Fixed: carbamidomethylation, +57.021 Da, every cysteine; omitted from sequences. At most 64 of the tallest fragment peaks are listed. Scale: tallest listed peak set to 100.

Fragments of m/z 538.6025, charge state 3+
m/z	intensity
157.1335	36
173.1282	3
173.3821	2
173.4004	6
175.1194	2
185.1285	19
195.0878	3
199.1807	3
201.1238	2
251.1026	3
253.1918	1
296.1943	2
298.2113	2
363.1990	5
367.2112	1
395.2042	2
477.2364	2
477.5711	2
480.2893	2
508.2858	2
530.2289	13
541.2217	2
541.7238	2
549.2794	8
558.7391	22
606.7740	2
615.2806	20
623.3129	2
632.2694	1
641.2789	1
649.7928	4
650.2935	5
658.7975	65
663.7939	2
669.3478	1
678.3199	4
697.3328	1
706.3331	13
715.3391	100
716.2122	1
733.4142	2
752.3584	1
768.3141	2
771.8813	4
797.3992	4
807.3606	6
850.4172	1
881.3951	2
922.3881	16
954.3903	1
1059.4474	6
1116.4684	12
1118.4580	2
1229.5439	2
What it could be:
* ALLSLGHDEEWSTR, secure
Modified residues: none | Elemental formula: C70H108N20O24 | Monoisotopic mass: 1612.7845 Da | Mass error: +0.7 ppm | Intensity explained: 87% | Backbone bonds with an ion: 12 of 13 | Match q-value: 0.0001 | From protein: N,N-dimethylformamidase beta subunit-like C-terminal domain-containing protein (FEAC_25180, A0A0D8FRJ6) | Location: 304-317 | Stretches of unproven order: S12-T13
Fragment ions: 175.12 -> y1 | 363.20 -> y3 | 549.28 -> y4 | 678.32 -> y5 | 807.36 -> y6 | 922.39 -> y7 | 1059.45 -> y8 | 530.23 -> y8^2+ | 1116.47 -> y9 | 558.74 -> y9^2+ | 1229.54 -> y10 | 615.28 -> y10^2+ | 658.80 -> y11^2+ | 715.34 -> y12^2+ | 771.88 -> y13^2+ | 185.13 -> b2 | 298.21 -> b3 | 606.77 -> y10-NH3^2+ | 649.79 -> y11-H2O^2+ | 706.33 -> y12-H2O^2+ | 157.13 -> a2 | 173.13 -> internal-LS-CO | 195.09 -> internal-GH | 201.12 -> internal-LS | 395.20 -> internal-SLGH | 650.29 -> y11-H2O^2+ isotope

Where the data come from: Biological source: Ferrimicrobium acidiphilum DSM 19497. Protein cleavage by trypsin. Instrument = Orbitrap Fusion; fragmentation = HCD.